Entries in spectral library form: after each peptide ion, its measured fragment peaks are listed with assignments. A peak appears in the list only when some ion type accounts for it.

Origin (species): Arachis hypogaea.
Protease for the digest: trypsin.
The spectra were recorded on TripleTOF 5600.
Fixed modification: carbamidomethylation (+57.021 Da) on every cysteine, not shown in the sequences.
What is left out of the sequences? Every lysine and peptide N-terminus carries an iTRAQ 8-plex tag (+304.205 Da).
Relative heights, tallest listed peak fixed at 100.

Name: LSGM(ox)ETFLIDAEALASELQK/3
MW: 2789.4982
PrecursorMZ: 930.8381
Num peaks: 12
418.300 28 b1
451.310 100 y1
562.352 27 b3
579.377 79 y2
709.383 33 b4
908.522 27 y5
939.488 25 b6
1068.535 40 b7-H2O
1086.546 49 b7
1092.664 27 y7
1199.624 38 b8
1312.706 39 b9
Certainty: 98%

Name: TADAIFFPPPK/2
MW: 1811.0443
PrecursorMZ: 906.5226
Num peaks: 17
406.258 12 b1
451.319 20 y1
477.297 11 b2
548.363 14 y2
574.321 10 b3-H2O
592.328 28 b3
635.369 8 a4
645.418 20 y3
663.355 29 b4
742.470 57 y4
776.457 33 b5
889.554 15 y5
923.502 17 b6
1036.614 10 y6
1052.571 9 b7-H2O
1070.601 28 b7
1812.046 100 prec
Certainty: 99%